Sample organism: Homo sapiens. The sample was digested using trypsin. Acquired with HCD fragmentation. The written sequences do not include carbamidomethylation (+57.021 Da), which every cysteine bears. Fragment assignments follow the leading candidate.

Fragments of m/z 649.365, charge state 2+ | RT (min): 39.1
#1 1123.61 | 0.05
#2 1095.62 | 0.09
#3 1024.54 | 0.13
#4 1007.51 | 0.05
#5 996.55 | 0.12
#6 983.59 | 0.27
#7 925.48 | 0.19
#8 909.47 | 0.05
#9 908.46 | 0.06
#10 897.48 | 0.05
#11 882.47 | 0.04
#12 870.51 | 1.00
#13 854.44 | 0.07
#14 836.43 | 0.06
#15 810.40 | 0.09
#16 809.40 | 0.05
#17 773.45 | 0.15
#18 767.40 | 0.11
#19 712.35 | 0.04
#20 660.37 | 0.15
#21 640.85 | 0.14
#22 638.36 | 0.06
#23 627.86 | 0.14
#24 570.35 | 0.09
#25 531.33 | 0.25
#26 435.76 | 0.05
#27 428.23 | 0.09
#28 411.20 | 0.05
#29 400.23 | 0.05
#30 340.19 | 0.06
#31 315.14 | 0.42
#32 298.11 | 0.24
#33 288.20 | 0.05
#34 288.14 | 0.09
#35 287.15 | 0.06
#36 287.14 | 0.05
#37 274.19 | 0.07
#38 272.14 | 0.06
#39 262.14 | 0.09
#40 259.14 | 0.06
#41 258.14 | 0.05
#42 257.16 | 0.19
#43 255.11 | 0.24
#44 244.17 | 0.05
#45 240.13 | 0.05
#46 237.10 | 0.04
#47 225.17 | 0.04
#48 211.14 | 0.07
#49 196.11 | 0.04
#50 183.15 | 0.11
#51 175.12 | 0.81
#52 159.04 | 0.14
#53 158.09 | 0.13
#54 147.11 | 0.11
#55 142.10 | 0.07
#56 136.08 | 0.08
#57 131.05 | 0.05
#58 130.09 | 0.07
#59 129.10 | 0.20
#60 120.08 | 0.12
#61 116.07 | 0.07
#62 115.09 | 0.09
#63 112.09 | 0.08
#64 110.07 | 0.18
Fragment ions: 175.12 is y1 +R, 274.19 is y2 +V, 531.33 is y5 +SAV, 660.37 is y6 +E, 773.45 is y7 +L, 870.51 is y8 +P, 435.76 is y8^2, 983.59 is y9 +L, 570.35 is y10^2 +R, 159.04 is b1 +[Carbamyl]-D, 315.14 is b2 +R, 428.23 is b3 +L, 638.36 is b5 +PL, 767.40 is b6 +E, 854.44 is b7 +S, 925.48 is b8 +A, 1024.54 is b9 +V, 1123.61 is b10 +V, 158.09 is y1-17, 257.16 is y2-17, 298.11 is b2-17, 411.20 is b3-17, 836.43 is b7-18, 908.46 is b8-17, 1007.51 is b9-17, 131.05 is a1, 287.15 is a2, 400.23 is a3, 897.48 is a8, 996.55 is a9, 1095.62 is a10, 640.85 is prec-17^2, 183.15 is int. LP-28, 211.14 is int. LP, 240.13 is int. SAV-18, 258.14 is int. SAV, 340.19 is int. PLE, 112.09 is immonium R-17
First choice: [Carbamyl]-DRLPLESAVVR - 0.99
Calculated monoisotopic mass: 1296.7150 Da | Bond coverage: 10 of 10 | Species: Homo sapiens | Observed mass: 1296.715 Da | Order not shown by the fragments: none